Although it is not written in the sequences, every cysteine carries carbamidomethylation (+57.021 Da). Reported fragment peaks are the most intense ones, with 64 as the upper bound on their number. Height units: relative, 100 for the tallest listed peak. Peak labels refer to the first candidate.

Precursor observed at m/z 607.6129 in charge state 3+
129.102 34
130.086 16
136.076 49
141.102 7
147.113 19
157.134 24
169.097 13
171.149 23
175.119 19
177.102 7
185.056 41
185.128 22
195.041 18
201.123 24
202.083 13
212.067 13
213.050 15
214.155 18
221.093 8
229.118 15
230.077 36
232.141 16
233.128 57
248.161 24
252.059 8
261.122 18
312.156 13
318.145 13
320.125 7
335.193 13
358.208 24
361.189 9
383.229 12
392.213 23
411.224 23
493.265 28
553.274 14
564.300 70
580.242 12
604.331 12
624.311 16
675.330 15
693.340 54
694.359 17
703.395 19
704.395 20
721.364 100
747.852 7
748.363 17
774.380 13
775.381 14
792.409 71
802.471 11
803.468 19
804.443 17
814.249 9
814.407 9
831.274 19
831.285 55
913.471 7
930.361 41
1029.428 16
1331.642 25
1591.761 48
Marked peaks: {"y1-H2O+": 129.10, "y1-NH3+": 130.09, "imm. Y": 136.08, "y1+": 147.11, "int(VE-CO)": 201.12, "a2+": 202.08, "b2-H2O+": 212.07, "b2-NH3+": 213.05, "int(YG)": 221.09, "int(VE)": 229.12, "b2+": 230.08, "int(PY-CO)": 233.13, "y2+": 248.16, "int(PY)": 261.12, "int(PYG)": 318.15, "y3+": 335.19, "y4+": 392.21, "y5+": 493.27, "y6+": 564.30, "y7-H2O+": 675.33, "y7+": 693.34, "y14++": 747.85, "y8-NH3+": 775.38, "y8+": 792.41, "b7+": 831.29, "b8+": 930.36, "b9+": 1029.43, "y13+": 1331.64, "y15+": 1591.76}
Sequence: DNPYGFDVVVEATGSTK plus a sodium ion in place of a proton (+21.982 Da), site not determined
Estimated confidence: 90%
Lower-ranked matches: nothing close
Protein: Enoyl reductase (ER) domain-containing protein (BJF96_g212, A0A2J8F1L9) | Precursor neutral mass: 1819.817 Da

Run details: Species: Verticillium dahliae JR2. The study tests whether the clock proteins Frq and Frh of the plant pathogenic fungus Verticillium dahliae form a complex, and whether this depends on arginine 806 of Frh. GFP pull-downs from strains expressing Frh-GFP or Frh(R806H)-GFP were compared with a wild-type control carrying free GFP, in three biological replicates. The sample: strain: JR2; material: mycelium; medium: simulated xylem medium; time: 2 days; extract: GFP pull-down eluate. The peptides come from proteins digested with trypsin. Source instrument: Q Exactive HF. Multiply charged fragments may be listed at their singly charged m/z, since the data were charge-deconvoluted.